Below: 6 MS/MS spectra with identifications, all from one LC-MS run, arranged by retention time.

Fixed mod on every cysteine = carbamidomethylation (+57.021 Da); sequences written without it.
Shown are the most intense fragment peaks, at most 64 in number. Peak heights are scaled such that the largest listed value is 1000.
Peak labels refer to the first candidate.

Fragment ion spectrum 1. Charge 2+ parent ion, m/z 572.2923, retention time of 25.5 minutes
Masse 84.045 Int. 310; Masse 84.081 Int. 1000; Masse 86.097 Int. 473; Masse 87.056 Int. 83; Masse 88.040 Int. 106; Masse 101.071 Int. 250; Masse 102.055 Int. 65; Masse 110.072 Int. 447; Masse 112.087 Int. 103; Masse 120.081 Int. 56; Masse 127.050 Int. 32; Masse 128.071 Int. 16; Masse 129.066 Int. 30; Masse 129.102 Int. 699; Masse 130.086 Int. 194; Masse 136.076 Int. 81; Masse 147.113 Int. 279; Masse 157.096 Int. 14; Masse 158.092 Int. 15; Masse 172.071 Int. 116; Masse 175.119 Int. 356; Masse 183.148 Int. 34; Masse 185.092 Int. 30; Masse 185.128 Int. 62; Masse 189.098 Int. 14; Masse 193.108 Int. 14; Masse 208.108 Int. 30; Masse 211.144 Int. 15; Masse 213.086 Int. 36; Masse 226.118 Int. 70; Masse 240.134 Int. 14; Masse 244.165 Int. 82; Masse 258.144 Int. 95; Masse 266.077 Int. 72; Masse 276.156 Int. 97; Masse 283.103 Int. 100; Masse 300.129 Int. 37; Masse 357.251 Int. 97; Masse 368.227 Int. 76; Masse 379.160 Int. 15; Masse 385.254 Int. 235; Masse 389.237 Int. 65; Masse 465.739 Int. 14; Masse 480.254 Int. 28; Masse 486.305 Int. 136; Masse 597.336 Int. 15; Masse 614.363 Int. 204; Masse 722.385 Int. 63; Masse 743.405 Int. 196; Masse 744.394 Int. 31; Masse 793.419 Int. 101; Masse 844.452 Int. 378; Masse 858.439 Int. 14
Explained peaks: E-H2O immonium = 84.045, L/I immonium = 86.097, a1 = 87.056, Q immonium = 101.071, E immonium = 102.055, R-NH3 immonium = 112.087, y1-NH3 = 158.092, b2 = 172.071, y1 = 175.119, b3-NH3 = 283.103, b3 = 300.129, y3-NH3 = 368.227, y3 = 385.254, y4 = 486.305, y5-NH3 = 597.336, y5 = 614.363, y6 = 743.405, y7 = 844.452
Best candidate: NGQTEQTPLR
P(correct): 99%
Mass error: +1.8 ppm
Measured neutral mass: 1142.570 Da

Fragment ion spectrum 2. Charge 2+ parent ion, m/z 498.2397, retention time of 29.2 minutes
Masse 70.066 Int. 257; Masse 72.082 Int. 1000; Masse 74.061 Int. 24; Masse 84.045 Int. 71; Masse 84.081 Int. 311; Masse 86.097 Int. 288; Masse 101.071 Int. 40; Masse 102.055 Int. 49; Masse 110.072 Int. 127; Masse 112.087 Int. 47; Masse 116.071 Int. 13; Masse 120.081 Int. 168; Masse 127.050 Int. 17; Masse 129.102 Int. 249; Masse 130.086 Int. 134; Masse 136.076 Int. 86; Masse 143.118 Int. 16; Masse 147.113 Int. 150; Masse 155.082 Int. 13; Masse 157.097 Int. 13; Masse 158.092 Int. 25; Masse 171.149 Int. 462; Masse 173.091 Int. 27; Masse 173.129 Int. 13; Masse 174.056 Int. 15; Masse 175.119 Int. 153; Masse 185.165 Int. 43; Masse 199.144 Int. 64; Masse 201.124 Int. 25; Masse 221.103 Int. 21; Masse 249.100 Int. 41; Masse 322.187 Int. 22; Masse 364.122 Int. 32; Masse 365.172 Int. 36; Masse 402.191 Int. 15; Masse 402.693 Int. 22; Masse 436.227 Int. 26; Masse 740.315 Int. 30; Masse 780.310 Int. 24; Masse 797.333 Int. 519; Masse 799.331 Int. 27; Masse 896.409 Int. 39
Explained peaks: V immonium = 72.082, R-NH3 immonium = 112.087, F immonium = 120.081, int(VG-CO) = 129.102, int(VG) = 157.097, y1-NH3 = 158.092, a2 = 171.149, y1 = 175.119, b2 = 199.144, y2 = 322.187, y3 = 436.227, y6 = 740.315, y7-NH3 = 780.310, y7 = 797.333, y8 = 896.409
Best candidate: VVGGSCNFR
P(correct): 99%
Mass error: -0.6 ppm
Measured neutral mass: 994.465 Da

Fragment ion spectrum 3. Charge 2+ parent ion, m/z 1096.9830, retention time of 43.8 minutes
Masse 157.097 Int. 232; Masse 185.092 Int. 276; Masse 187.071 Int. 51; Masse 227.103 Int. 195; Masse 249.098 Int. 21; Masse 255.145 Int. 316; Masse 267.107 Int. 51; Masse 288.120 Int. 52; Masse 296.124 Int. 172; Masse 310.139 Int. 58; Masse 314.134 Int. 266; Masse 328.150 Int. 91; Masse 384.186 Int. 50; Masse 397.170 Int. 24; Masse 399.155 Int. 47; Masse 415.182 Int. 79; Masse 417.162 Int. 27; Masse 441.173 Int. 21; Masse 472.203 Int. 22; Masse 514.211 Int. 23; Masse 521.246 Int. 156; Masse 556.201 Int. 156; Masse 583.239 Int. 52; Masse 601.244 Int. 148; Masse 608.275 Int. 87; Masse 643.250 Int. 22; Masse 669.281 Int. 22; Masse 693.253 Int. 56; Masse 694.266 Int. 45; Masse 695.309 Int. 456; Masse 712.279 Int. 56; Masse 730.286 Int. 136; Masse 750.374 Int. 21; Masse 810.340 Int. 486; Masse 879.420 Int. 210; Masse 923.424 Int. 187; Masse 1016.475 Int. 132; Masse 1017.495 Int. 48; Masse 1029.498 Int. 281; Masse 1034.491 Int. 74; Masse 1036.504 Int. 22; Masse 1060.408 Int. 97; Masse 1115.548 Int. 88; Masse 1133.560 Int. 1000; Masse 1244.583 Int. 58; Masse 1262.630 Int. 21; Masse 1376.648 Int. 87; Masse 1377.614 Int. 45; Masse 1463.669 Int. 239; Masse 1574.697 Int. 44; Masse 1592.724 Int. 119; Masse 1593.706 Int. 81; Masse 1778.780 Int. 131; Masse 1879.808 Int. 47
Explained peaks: a2 = 157.097, b2 = 185.092, int(GE) = 187.071, int(PE) = 227.103, int(HE-H2O) = 249.098, y2 = 255.145, int(HE) = 267.107, int(ETG) = 288.120, b3-H2O = 296.124, int(PET-H2O) = 310.139, b3 = 314.134, int(PET) = 328.150, y3 = 384.186, b4-H2O = 397.170, b4 = 415.182, int(ETGE) = 417.162, int(SSHE) = 441.173, b5 = 472.203, int(PETGE) = 514.211, y4 = 521.246, b6-H2O = 583.239, b6 = 601.244, y5 = 608.275, y6 = 695.309, b7-H2O = 712.279, b7 = 730.286, y7 = 810.340, y8 = 923.424, y9 = 1036.504, b10 = 1060.408, y10-H2O = 1115.548, y10 = 1133.560, y11-H2O = 1244.583, y12 = 1376.648, y13 = 1463.669, y14-H2O = 1574.697, y14 = 1592.724, y16 = 1778.780, y17 = 1879.808
Best candidate: SPETGEESNEPLIDSSHEHV
P(correct): 99%
Mass error: +0.4 ppm
Measured neutral mass: 2191.951 Da

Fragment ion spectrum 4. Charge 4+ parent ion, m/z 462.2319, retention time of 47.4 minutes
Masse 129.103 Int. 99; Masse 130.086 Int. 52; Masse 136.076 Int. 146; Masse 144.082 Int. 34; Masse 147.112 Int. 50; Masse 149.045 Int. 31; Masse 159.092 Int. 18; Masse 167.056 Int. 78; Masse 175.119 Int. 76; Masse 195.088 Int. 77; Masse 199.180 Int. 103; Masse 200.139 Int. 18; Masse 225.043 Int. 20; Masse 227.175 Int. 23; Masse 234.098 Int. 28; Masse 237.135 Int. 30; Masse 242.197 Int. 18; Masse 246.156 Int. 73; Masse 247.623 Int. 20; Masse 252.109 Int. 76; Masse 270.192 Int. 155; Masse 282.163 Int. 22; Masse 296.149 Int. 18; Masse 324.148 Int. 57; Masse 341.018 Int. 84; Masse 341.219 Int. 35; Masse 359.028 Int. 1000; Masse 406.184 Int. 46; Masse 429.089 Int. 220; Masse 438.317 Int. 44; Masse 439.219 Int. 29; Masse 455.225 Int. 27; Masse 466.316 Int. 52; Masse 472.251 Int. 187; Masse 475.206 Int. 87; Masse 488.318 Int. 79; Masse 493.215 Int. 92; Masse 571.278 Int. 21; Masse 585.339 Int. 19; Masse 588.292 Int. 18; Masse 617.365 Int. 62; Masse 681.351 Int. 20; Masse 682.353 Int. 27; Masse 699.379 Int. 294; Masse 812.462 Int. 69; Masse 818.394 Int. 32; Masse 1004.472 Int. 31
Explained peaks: y1-H2O = 129.103, y1-NH3 = 130.086, Y immonium = 136.076, y1 = 147.112, W immonium = 159.092, b2 = 195.088, b3-H2O = 234.098, b3 = 252.109, b5 = 406.184, y3 = 439.219, b6-H2O = 475.206, b6 = 493.215, y8²⁺ = 571.278, b7-H2O = 588.292, y5 = 681.351, y6 = 818.394, y7 = 1004.472
Best candidate: HGGPGSIVHWHLEYEK
P(correct): 99%
Mass error: +1.4 ppm
Measured neutral mass: 1844.898 Da

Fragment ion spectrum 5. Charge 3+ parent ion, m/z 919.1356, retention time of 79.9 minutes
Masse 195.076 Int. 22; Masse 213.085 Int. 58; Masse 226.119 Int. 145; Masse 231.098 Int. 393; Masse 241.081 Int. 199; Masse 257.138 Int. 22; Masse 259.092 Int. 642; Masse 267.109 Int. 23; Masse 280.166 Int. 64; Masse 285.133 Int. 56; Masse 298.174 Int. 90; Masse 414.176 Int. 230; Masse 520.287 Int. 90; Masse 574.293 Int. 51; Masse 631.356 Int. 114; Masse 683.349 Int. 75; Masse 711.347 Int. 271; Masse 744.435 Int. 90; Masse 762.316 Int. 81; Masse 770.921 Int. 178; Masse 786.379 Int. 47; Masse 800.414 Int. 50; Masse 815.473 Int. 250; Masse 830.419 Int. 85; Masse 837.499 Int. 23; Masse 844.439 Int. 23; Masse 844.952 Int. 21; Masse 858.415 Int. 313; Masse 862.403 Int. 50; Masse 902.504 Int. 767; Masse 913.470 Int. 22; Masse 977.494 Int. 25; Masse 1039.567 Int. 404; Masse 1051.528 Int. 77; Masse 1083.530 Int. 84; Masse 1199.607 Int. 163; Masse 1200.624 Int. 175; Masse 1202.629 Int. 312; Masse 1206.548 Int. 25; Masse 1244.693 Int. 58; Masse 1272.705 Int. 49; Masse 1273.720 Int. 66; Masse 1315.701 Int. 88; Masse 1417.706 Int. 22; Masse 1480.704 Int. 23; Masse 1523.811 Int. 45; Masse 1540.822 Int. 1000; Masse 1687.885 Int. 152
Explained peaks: int(PQ) = 226.119, a2 = 231.098, b2-H2O = 241.081, int(HF-CO) = 257.138, b2 = 259.092, int(EH) = 267.109, int(PSL-H2O) = 280.166, int(HF) = 285.133, int(PSL) = 298.174, int(FEH) = 414.176, y9²⁺ = 520.287, y5 = 631.356, int(PSLFEH) = 711.347, y6 = 744.435, y13²⁺ = 770.921, y7 = 815.473, y14²⁺ = 844.439, y8 = 902.504, parent-NH3³⁺ = 913.470, y16²⁺ = 977.494, y9 = 1039.567, y20²⁺ = 1199.607, y10 = 1202.629, y11 = 1315.701, y13-NH3 = 1523.811, y13 = 1540.822, y14 = 1687.885
Best candidate: EEVPSLFEHFPQIYHSALSQQLR
P(correct): 99%
Mass error: +3.0 ppm
Measured neutral mass: 2754.385 Da

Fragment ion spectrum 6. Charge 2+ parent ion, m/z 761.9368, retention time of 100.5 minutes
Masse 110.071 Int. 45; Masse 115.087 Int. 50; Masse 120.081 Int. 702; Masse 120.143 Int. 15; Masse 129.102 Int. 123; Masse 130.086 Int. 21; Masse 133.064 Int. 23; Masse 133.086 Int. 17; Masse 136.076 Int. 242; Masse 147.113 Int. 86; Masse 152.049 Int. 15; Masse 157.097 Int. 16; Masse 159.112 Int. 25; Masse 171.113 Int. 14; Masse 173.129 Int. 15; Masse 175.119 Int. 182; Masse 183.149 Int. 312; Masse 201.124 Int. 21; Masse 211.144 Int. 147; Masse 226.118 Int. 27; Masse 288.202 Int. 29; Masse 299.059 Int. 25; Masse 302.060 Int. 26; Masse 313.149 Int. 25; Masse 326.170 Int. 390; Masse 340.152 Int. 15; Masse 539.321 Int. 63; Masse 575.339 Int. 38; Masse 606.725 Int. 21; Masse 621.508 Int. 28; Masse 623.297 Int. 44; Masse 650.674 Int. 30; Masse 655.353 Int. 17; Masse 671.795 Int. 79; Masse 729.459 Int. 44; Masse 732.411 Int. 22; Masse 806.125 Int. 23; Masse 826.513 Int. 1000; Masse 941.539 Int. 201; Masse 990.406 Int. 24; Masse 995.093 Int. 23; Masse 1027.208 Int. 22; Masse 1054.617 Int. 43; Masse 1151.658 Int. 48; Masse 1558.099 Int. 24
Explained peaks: F immonium = 120.081, y1 = 175.119, int(PL-CO) = 183.149, int(PL) = 211.144, y2 = 288.202, int(PSQ) = 313.149, int(PLD) = 326.170, int(PSQIL) = 539.321, y6 = 729.459, y7 = 826.513, y8 = 941.539, y9 = 1054.617
Best candidate: [Gln->pyro-Glu]-QIFPLDPSQILLR
P(correct): 99%
Mass error: +2.3 ppm
Measured neutral mass: 1521.859 Da

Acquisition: Material from Arabidopsis thaliana was analysed. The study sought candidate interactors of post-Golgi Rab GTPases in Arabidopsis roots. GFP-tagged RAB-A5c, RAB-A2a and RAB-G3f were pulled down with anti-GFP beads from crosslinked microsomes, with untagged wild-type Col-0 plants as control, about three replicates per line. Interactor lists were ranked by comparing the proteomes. Liquid-grown seedling roots treated with NAA; DTSSP crosslinking, microsome solubilisation in CHAPS, anti-GFP magnetic bead co-IP; short SDS-PAGE, in-gel trypsin digestion; C18 nanoLC 60 min gradient, Q Exactive HF, top-12 HCD. Experimental condition: strain: Col-0; material: roots; treatment: naphthyl acetic acid; dose: 5 µM; time: 3 days after treatment (17 days growth); medium: 0.3x Murashige and Skoog, 1% sucrose, liquid; extract: anti-GFP co-immunoprecipitation of crosslinked microsomes. Enzymatic digestion was performed using trypsin.